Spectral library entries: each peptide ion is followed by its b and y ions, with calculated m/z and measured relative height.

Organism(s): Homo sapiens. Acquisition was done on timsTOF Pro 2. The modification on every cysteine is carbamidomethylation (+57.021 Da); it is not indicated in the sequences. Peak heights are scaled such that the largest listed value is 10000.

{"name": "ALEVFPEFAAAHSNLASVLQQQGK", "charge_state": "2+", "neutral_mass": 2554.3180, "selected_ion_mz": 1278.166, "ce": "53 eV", "productMz": [413.239, 460.251, 560.308, 588.310, 701.394, 786.403, 1004.509, 1409.750, 1480.787], "intensity": [10000, 3572, 4465, 5181, 8213, 3750, 1786, 3928, 1786], "annotation": ["b4", "y4", "b5", "y5", "y6", "b7", "b9", "y13", "y14"]}

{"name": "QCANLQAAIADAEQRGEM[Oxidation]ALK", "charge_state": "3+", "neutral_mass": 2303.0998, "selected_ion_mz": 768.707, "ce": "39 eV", "productMz": [289.096, 360.134, 474.177, 474.750, 478.269, 574.790, 587.261, 632.304, 664.333, 667.822, 715.319, 724.364, 759.883, 795.401, 859.431, 915.973, 1008.513, 1077.536, 1088.528, 1148.573, 1263.600, 1334.637, 1447.721], "intensity": [6577, 4036, 2192, 2896, 3157, 4385, 2018, 4648, 5000, 4036, 1930, 2106, 3684, 10000, 4473, 5791, 1754, 2896, 2368, 2983, 6143, 3245, 877], "annotation": ["b2", "b3", "b4", "y8(2+)", "y4", "y10(2+)", "b5", "y11(2+)", "y6", "y12(2+)", "b6", "y13(2+)", "y14(2+)", "y15(2+)", "y16(2+)", "y17(2+)", "y19(2+)", "y9", "y20(2+)", "y10", "y11", "y12", "y13"]}

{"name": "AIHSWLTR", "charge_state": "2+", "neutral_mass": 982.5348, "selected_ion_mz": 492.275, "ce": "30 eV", "productMz": [276.167, 322.187, 389.251, 575.330, 662.362, 799.421, 809.430, 912.505], "intensity": [654, 327, 1362, 4578, 10000, 3843, 1307, 545], "annotation": ["y2", "b3", "y3", "y4", "y5", "y6", "b7", "y7"]}

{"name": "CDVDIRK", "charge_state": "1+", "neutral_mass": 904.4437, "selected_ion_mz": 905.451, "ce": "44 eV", "productMz": [276.065, 303.214, 416.298, 630.393, 759.345], "intensity": [5049, 4456, 10000, 8911, 5249], "annotation": ["b2", "y2", "y3", "y5", "b6"]}

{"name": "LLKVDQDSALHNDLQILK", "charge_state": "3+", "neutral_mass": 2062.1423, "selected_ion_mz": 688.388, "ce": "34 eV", "productMz": [260.197, 355.270, 373.281, 490.780, 501.340, 542.306, 547.322, 582.840, 610.835, 614.424, 626.356, 667.857, 683.870, 725.370, 729.451, 805.413, 843.493, 845.942, 854.947, 902.484, 918.994, 970.520, 975.536, 980.552, 1083.604, 1164.674], "intensity": [7500, 5938, 5000, 10000, 5938, 1042, 7915, 5522, 8438, 4270, 3020, 1875, 2812, 2500, 1250, 4895, 5522, 2188, 5415, 6147, 4688, 4792, 2188, 1042, 4895, 4583], "annotation": ["y2", "b3", "y3", "y8(2+)", "y4", "b10(2+)", "y9(2+)", "y10(2+)", "b11(2+)", "y5", "y11(2+)", "b12(2+)", "y12(2+)", "b13(2+)", "y6", "y14(2+)", "y7", "b15(2+)", "y15(2+)", "b16(2+)", "y16(2+)", "b9", "y17(2+)", "y8", "b10", "y10"]}

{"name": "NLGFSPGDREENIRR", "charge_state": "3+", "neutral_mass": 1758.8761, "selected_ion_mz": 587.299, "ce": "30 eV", "productMz": [228.134, 279.677, 285.156, 344.198, 432.224, 444.304, 486.770, 519.256, 558.347, 572.794, 621.321, 664.837, 687.390, 738.371, 766.882, 788.357, 816.432, 823.424, 1073.501, 1202.544, 1316.587], "intensity": [1555, 1378, 1866, 1600, 2311, 1866, 10000, 578, 489, 2045, 6489, 4089, 889, 3333, 2666, 1067, 533, 3066, 444, 1111, 444], "annotation": ["b2", "y4(2+)", "b3", "y5(2+)", "b4", "y3", "y7(2+)", "b5", "y4", "y9(2+)", "y10(2+)", "y11(2+)", "y5", "y12(2+)", "y13(2+)", "b8", "y6", "y14(2+)", "b10", "b11", "b12"]}

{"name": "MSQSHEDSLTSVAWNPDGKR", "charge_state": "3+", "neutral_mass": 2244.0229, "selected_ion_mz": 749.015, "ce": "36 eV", "productMz": [360.235, 451.669, 475.262, 521.775, 558.735, 565.291, 572.315, 686.358, 872.437, 943.474, 1129.575, 1203.495, 1373.600], "intensity": [1724, 9136, 4482, 4827, 8965, 9829, 4312, 3621, 10000, 2413, 9136, 3794, 7588], "annotation": ["y3", "b8(2+)", "y4", "y9(2+)", "b10(2+)", "y10(2+)", "y5", "y6", "y7", "y8", "y10", "b11", "b13"]}